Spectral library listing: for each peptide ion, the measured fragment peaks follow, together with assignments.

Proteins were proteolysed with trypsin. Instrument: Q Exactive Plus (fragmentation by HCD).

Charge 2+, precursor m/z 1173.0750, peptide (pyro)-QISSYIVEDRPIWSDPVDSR
158.093=1.2 <y1-NH3>|175.119=5.1 <y1>|244.141=1.0 <y2-H2O>|245.125=1.1 <y2-NH3>|262.151=74.0 <y2>|312.155=1.4 <b3>
377.177=1.4 <y3>|381.177=1.4 <b4-H2O>|544.241=3.9 <b5-H2O>|555.290=1.2 <y5-H2O>|556.274=3.4 <y5-NH3>|562.250=3.3 <b5>
573.299=100.0 <y5>|664.342=25.6 <y11^2>|664.742=1.1|675.332=1.5 <b6>|699.244=1.2|721.853=5.6 <y12^2>
722.351=6.4 <y12^2 iso1>|755.381=6.9|870.415=1.2|961.425=1.3|1066.537=3.5|1146.585=1.1
1164.075=2.4 <precursor-H2O^2>|1164.569=4.0 <precursor-NH3^2>|1397.257=1.7|1675.841=1.0|1700.894=1.1|1754.835=1.4 <b15-H2O>
1772.852=46.4 <b15>|2084.023=16.5
Estimated confidence: 0.99

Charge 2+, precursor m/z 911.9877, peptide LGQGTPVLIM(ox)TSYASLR
120.080=12.1|129.102=12.2|136.075=10.7 <Imm-Y>|143.118=7.8 <a2>|147.112=5.0|169.134=22.1
171.113=9.6 <b2>|175.119=24.8 <y1>|186.088=16.2|188.140=4.1|197.128=24.8|201.123=5.0
214.154=8.7|243.108=4.7 <internal GQG>|246.155=5.1|254.149=15.5|258.109=3.9|269.124=3.7
299.170=16.0 <b3>|310.212=15.7 <internal PVL>|311.170=9.1|326.145=10.2|329.182=4.8|355.196=7.6 <internal GTPV>
375.233=8.2 <y3>|394.208=11.1|411.233=4.1|412.219=11.3|422.202=19.8|429.248=4.2 <y4-NH3>
439.232=17.8 <b5-H2O>|440.219=4.1 <b5-NH3>|444.281=3.7|446.272=8.4 <y4>|598.157=9.2|609.341=8.2 <y5>
635.350=4.9 <y11^2>|665.257=4.0|669.192=5.1|683.872=25.2 <y12^2>|696.368=9.0 <y6>|705.373=3.9
797.415=17.4 <y7>|880.450=30.0 <y8-CH4SO>|894.459=4.3|944.452=34.8 <y8>|964.434=4.8|993.538=25.5 <y9-CH4SO>
1026.502=11.7|1057.538=27.7 <y9>|1106.621=32.9 <y10-CH4SO>|1155.634=16.9|1170.624=25.2 <y10>|1171.612=17.4
1205.697=9.7|1239.606=4.8|1240.598=7.2|1269.664=3.6|1284.688=4.4|1302.741=100.0 <y12-CH4SO>
1366.737=65.1 <y12>|1460.813=12.6 <y14-CH4SO>|1466.671=4.1|1467.733=4.4
Estimated confidence: 0.99